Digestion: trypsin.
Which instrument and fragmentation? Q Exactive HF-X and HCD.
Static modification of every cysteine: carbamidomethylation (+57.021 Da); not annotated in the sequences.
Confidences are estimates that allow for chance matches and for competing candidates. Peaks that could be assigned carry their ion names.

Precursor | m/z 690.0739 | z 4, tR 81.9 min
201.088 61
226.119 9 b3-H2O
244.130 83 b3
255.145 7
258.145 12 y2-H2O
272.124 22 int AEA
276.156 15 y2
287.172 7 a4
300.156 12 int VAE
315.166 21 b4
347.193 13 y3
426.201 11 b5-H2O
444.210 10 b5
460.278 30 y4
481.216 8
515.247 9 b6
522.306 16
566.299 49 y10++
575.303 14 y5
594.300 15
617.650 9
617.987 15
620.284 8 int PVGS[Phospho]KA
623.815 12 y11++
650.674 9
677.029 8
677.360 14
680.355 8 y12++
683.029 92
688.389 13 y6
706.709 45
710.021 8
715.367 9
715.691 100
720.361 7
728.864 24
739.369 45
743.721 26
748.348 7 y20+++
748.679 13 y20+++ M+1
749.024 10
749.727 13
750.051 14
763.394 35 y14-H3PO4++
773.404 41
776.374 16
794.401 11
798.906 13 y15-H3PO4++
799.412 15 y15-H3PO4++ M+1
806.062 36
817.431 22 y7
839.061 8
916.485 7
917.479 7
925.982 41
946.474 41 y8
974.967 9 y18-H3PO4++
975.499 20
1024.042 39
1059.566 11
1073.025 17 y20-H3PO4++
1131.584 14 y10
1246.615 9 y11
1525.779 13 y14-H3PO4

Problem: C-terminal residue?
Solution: Residue: lysine (K).

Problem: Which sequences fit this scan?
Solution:
* SGVAEAPVGS[Phospho]KAPS[Phospho]IDGKEELDLAEK (0.99)